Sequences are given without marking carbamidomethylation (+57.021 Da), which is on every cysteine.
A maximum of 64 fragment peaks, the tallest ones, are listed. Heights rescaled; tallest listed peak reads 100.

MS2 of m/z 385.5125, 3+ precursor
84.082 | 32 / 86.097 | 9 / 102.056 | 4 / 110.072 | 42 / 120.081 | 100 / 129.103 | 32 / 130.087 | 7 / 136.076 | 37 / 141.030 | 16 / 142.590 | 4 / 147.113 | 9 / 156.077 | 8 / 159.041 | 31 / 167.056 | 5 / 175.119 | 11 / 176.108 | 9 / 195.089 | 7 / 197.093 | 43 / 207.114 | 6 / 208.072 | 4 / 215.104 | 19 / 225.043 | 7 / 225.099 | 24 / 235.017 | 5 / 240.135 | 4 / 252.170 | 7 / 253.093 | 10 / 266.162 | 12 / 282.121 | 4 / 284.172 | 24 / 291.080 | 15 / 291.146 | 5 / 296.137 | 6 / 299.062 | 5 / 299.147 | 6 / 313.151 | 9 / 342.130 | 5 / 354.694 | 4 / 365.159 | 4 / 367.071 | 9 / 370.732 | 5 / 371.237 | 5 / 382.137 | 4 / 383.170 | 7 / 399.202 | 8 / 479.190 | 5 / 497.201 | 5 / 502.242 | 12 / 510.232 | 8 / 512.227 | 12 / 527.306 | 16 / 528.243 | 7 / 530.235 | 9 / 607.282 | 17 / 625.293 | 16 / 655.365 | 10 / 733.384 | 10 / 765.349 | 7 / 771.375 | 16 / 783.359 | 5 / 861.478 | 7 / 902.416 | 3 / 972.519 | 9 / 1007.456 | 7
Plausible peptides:
1. FSHGTPEDHK, firm, 99%
PTMs: none
Elemental formula: C50H71N15O17
Theoretical neutral mass: 1153.5152 Da
Share of listed intensity explained: 52%
Bond coverage: 7 of 9
Peptide ends: one end was not made by the enzyme
Order not shown by the fragments: S2-H3, G4-T5
Peaks accounted for:
120.081,immonium F
110.072,immonium H
129.103,y1-H2O
84.082,immonium K-NH3
284.172,y2
607.282,y5-H2O
625.293,y5
502.242,a5
266.162,y2-H2O
512.227,b5-H2O
147.113,y1
530.235,b5
313.151,y5++
510.232,y4-H2O
399.202,y3
130.087,y1-NH3
528.243,y4
765.349,y7-H2O
1007.456,y9
383.170,internal-SHGT
207.114,a2
296.137,internal-HGT
783.359,y7
342.130,internal-PED
479.190,internal-PEDH
102.056,immonium E
282.121,internal-SHG
142.590,y2++
382.137,internal-EDH
902.416,y8-H2O

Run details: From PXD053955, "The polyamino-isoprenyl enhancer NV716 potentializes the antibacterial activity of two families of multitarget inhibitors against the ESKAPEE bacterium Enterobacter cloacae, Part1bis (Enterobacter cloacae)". Material from Enterobacter cloacae was analysed. Sample conditions: strain: ATCC 23355; material: cell lysate; extract: streptavidin enrichment of click-labelled proteins. Protein cleavage by trypsin. Source instrument: Q Exactive Plus. Fragments with a clear isotope pattern were recalculated as singly charged ions.